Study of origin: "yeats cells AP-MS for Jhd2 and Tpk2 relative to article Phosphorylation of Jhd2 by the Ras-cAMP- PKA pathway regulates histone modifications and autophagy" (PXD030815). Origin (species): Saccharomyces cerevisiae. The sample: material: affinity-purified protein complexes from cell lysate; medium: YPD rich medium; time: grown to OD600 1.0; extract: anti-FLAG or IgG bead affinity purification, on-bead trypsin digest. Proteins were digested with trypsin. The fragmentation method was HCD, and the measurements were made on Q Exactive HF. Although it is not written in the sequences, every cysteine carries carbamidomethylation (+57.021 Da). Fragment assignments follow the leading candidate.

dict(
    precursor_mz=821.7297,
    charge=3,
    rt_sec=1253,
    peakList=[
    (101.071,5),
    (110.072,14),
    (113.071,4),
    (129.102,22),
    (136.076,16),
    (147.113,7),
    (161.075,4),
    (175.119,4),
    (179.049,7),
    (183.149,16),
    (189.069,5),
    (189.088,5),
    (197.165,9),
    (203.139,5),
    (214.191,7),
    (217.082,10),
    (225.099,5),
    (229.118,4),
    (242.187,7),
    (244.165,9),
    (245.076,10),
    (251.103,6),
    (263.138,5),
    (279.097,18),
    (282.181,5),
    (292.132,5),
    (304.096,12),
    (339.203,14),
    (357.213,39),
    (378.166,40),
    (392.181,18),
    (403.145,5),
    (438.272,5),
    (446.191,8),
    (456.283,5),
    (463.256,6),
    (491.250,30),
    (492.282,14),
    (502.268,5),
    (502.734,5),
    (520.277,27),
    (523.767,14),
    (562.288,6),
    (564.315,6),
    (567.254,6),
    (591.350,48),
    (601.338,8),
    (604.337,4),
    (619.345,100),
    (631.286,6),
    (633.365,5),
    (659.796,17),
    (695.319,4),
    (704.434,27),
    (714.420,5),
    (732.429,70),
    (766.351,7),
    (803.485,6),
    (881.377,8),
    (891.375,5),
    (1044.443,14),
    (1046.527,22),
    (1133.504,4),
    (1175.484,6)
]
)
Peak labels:
147.113	y1
564.315	y5
1046.527	y10
523.767	y10++
229.118	b2
891.375	b7
446.191	b7++
502.734	b8++
1133.504	b9
567.254	b9++
631.286	b10++
659.796	b11++
129.102	y1-H2O
101.071	imm. Q
110.072	imm. H
Possible identities:
1) VEMHHEQLEQGVPGDNVGFNVK (confidence 0.90)
Elemental formula: C106H163N31O35S
Monoisotopic mass: 2462.1649 Da
Precursor error: +1.0 ppm
Explained intensity: 17%
Bonds covered: 9 of 21
From protein: Elongation factor 1-alpha (TEF1, P02994)
Position in protein: 290-311
Termini: one end was not made by the enzyme